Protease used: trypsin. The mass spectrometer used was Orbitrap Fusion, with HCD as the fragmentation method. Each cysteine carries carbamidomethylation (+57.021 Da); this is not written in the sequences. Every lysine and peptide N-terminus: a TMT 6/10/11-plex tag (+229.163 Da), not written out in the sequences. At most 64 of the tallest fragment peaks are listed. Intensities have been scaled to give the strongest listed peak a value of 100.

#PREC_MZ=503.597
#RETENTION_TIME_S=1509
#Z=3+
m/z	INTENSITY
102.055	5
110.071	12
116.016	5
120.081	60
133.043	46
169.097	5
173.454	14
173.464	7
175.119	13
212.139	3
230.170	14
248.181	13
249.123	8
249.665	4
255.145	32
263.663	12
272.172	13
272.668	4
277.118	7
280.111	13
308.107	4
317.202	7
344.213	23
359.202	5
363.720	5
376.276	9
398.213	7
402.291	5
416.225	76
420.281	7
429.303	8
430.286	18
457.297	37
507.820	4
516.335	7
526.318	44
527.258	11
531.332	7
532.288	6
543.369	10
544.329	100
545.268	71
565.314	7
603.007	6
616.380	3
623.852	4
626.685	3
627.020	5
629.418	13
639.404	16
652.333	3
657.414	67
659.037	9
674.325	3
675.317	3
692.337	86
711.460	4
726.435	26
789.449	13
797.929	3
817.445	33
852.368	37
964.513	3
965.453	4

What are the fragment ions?
175.119 is y(1) +R; 272.172 is y(2) +P; 359.202 is y(3) +S; 416.225 is y(4) +G; 545.268 is y(5) +E; 692.337 is y(6) +F; 852.368 is y(7) +C; 965.453 is y(8) +L; 344.213 is b(1) +N; 457.297 is b(2) +L; 544.329 is b(3) +S; 657.414 is b(4) +L; 817.445 is b(5) +C; 964.513 is b(6) +F; 255.145 is y(2)-NH3; 398.213 is y(4)-H2O; 527.258 is y(5)-H2O; 674.325 is y(6)-H2O; 526.318 is b(3)-H2O; 639.404 is b(4)-H2O; 429.303 is a(2); 516.335 is a(3); 629.418 is a(4); 789.449 is a(5); 249.123 is int(FE-CO); 277.118 is int(FE); 280.111 is int(CF-CO); 308.107 is int(CF); 102.055 is imm. E; 120.081 is imm. F; 133.043 is imm. C(cam); 230.170 is whole tag

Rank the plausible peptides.
1. NLSLCFEGSPR | 0.99

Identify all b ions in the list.
b1, b2, b3, b4, b5 and b6.

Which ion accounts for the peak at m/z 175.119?
The peak at m/z 175.119 is assigned to y(1), which represents the last residue (R), charge 1+.

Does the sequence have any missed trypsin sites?
None.